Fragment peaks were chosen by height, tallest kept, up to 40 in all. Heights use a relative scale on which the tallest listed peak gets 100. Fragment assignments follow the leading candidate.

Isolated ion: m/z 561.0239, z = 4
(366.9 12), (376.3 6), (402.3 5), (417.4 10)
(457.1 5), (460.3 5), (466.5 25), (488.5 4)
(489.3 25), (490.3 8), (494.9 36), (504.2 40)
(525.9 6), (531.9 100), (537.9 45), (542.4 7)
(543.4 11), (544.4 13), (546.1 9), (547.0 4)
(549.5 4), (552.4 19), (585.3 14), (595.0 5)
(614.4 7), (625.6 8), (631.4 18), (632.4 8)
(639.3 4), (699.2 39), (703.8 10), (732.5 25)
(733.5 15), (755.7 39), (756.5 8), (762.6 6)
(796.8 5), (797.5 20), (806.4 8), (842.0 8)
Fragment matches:
- y3, 402.3
- y4, 489.3
- y6, 631.4
- y7, 732.5
- y7++, 366.9
- b2, 460.3
- b9++, 625.6
- b9+++, 417.4
- b10++, 699.2
- b11++, 755.7
- b11+++, 504.2
- b12+++, 537.9
- b14+++, 585.3
- y5-H2O, 542.4
- y5-NH3, 543.4
- b10+++ or y13-H2O+++, 466.5
- y4 13C, 490.3
- y6 13C, 632.4
- y7 13C, 733.5
Candidate sequences:
1) (tmt)-DDDHN(deam)GHIDFITAASNLR [likely, 65%]
Observed mass: 2240.066 Da

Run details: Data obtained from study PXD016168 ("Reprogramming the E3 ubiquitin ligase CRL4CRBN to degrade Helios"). Sample source (organism): Homo sapiens. The sample: run type: fraction series; strain: Jurkat; material: cells; health: T-cell acute lymphoblastic leukemia cell line; time: 4 hours; tmt channels: vehicle (DMSO) x3, ALV1 1 µM, ALV2 1 µM; fraction: 15. The proteins were cleaved with trypsin. The peptide ions were fragmented by CID; the mass spectrometer was Orbitrap Fusion Lumos. The fragment scans are low resolution (about ±0.5 m/z).